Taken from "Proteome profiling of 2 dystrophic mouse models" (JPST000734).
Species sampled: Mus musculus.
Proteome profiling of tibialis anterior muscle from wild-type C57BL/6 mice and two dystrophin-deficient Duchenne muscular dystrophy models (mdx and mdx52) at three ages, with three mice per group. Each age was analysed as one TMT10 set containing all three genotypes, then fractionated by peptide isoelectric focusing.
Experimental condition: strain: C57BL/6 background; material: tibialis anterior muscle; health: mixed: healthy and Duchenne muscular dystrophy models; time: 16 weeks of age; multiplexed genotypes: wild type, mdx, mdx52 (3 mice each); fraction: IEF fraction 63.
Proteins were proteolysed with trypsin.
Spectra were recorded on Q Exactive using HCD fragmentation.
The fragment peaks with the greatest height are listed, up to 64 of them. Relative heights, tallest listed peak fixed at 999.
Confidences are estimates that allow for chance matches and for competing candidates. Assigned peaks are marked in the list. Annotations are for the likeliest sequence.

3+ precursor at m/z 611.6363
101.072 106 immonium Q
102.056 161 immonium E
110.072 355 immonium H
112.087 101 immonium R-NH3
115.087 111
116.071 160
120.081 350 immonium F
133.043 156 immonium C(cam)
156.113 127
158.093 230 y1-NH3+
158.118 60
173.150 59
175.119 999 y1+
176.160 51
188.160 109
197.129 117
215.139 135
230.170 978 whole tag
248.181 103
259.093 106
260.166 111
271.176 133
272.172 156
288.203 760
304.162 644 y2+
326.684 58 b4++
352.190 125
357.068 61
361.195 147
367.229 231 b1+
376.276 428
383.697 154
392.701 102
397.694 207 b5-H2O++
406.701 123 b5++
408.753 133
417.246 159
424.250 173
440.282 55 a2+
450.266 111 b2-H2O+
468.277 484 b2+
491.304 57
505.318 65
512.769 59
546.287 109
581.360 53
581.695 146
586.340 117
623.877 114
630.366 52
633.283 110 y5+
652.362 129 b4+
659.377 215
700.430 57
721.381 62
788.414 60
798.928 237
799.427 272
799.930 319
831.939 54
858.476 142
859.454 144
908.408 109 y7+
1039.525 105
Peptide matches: {"[+229.1629]-HTPSC[+57.0215]LFQDVDER": "90%"}
Formula: C75[13C]4H122N21[15N]O26S | Theoretical neutral mass: 1831.8726 Da | Mass error: +7.9 ppm | Share of listed intensity explained: 48% | Bond coverage: 8 of 12 | Organism: Mus musculus